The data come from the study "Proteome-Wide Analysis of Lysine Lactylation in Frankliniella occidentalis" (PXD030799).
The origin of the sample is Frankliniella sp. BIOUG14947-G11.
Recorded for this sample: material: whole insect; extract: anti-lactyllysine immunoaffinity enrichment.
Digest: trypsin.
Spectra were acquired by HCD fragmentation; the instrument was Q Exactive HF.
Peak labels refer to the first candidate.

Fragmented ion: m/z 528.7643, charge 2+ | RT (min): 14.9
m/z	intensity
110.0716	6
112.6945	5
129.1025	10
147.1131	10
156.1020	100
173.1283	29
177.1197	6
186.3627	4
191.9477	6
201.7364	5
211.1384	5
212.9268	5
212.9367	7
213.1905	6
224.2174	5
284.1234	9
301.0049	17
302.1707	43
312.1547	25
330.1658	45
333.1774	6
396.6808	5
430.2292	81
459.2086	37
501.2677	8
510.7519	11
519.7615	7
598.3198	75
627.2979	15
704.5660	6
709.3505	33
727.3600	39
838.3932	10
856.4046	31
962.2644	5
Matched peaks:
m/z 147.1131: y1
m/z 333.1774: y3
m/z 430.2292: y4
m/z 501.2677: y5
m/z 598.3198: y6
m/z 727.3600: y7
m/z 856.4046: y8
m/z 330.1658: b2
m/z 459.2086: b3
m/z 627.2979: b5
m/z 129.1025: y1-H2O
m/z 709.3505: y7-H2O
m/z 838.3932: y8-H2O
m/z 312.1547: b2-H2O
m/z 173.1283: a1
m/z 302.1707: a2
m/z 519.7615: prec-H2O++
m/z 284.1234: internal PGE
Interpretation: K[Lactyl]EEPAPGEK (strong, 90%)
Formula: C45H73N11O18; Mass error: +0.5 ppm; Explained intensity: 72%; Cleavages seen: 7 of 8; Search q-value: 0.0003; Protein: Myosin heavy chain, muscle isoform X5 (LOC113201709, A0A9C6XQK9); Location: 205-213; Neutral mass: 1055.514 Da; Order not fixed by the main ion series: G7-E8